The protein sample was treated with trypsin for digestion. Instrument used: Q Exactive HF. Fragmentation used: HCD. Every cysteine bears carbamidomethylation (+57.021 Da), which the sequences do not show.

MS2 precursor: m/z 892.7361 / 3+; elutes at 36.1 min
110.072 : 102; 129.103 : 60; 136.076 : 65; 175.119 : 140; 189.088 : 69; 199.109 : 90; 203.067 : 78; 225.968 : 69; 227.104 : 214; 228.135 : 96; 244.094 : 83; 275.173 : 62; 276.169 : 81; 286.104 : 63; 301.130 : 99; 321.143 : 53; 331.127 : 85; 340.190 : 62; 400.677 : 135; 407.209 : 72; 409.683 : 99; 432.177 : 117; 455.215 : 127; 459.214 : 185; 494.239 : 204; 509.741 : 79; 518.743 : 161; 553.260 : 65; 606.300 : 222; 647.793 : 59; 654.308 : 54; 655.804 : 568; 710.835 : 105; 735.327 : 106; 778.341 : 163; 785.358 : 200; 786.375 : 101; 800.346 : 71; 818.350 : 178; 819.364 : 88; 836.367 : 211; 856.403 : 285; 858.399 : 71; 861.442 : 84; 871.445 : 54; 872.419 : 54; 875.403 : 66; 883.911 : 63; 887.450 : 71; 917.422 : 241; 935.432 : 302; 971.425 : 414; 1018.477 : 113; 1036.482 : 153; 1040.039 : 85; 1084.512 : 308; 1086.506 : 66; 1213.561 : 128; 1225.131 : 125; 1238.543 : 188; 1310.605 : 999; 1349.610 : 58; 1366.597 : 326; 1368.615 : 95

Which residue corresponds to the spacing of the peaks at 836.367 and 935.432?
The difference is 99.065, which corresponds to valine (V), residue mass 99.068.

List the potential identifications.
  HYTMTTTVTSDQPELDAQYSMTR (near certain, 99%)

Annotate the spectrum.
imm(H) at 110.072, imm(Y) at 136.076, y1 at 175.119, int(TS) at 189.088, int(PE-CO) at 199.109, int(SD) at 203.067, int(PE) at 227.104, int(DQ) at 244.094, y2 at 276.169, b2 at 301.130, int(SDQ) at 331.127, int(PEL) at 340.190, y3 at 407.209, b7-H2O++ at 409.683, int(TSDQ) at 432.177, int(PELD) at 455.215, b8-H2O++ at 459.214, y4 at 494.239, b9-H2O++ at 509.741, b9++ at 518.743, b10-H2O++ at 553.260, int(PELDAQ) at 654.308, y11++ at 655.804, y12-H2O++ at 710.835, b6 at 735.327, y6 at 785.358, b7-H2O at 818.350, b7 at 836.367, y7 at 856.403, b8-H2O at 917.422, b8 at 935.432, y8 at 971.425, b9-H2O at 1018.477, b9 at 1036.482, y9 at 1084.512, y10 at 1213.561, b11 at 1238.543, y11 at 1310.605, b12 at 1366.597

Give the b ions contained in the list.
b2, b6, b7, b8, b9, b11 and b12.

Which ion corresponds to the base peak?
You are looking at y11 at m/z 1310.605, which corresponds to the last 11 residues (PELDAQYSMTR), charge 1+.

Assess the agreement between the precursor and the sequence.
Calculated m/z 892.7354 implies an error of +0.8 ppm.